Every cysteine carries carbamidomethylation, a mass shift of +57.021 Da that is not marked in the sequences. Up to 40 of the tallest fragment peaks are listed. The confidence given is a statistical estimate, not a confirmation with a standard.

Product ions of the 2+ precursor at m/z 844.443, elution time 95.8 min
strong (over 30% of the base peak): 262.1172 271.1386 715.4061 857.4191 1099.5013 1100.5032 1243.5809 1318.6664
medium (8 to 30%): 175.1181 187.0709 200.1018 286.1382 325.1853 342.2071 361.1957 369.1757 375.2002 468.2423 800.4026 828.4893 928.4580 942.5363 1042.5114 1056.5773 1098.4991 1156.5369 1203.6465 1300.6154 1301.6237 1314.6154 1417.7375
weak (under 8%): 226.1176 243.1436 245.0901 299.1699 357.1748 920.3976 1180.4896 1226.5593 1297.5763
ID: GAAAVDFNNIPTSAIAR
Confidence in the match: 99%
PTMs: none
Intensity explained: 42%
Cleavages seen: 9 of 16
Fragment annotation:
- 175.12: y1
- 715.41: y7
- 828.49: y8
- 942.54: y9
- 1056.58: y10
- 1203.65: y11
- 1318.67: y12
- 1417.74: y13
- 200.10: b3
- 271.14: b4
- 243.14: a4
- 286.14: internal-AVD
- 325.19: internal-NIP
- 357.17: internal-AAVD

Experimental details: The sample was digested using trypsin. The instrument was Q Exactive.